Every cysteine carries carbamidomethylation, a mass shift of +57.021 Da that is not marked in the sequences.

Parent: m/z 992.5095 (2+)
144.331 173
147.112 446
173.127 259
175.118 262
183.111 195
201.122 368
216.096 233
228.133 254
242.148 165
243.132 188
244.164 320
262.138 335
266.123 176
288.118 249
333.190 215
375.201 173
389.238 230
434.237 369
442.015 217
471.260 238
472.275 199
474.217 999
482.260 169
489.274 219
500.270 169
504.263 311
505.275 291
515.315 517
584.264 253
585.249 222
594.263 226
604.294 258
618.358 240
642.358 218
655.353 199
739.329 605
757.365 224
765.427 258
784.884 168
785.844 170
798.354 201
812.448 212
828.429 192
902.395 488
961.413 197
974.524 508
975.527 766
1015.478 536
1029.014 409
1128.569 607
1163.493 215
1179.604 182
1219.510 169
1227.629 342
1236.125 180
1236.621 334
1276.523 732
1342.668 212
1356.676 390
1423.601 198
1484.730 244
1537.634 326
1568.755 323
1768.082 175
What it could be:
* VTEGLQEVILYHQPDDK	99%
Elemental formula: C88H138N22O30
Theoretical neutral mass: 1982.9949 Da
Cleavages seen: 11 of 16
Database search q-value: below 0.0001
From protein: Heterogeneous nuclear ribonucleoprotein R (HNRNPR, A0A671XCU2)
Residues: 277-293
Taxon: Sparus aurata
Marked peaks: 147.11 y1 | 173.13 a2 | 183.11 b2-H2O | 201.12 b2 | 262.14 y2 | 288.12 int TEG | 472.28 a5 | 474.22 y4 | 482.26 b5-H2O | 500.27 b5 | 584.26 y5-H2O | 585.25 y5-NH3 | 739.33 y6 | 757.37 b7 | 902.40 y7 | 1015.48 y8 | 1128.57 y9 | 1227.63 y10 | 1356.68 y11 | 1484.73 y12

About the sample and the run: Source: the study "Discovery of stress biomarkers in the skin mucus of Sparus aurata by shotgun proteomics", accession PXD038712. Species: Sparus aurata. The sample: material: skin mucus; treatment: hypoxia. Digestion protease: trypsin. Instrument = Q Exactive.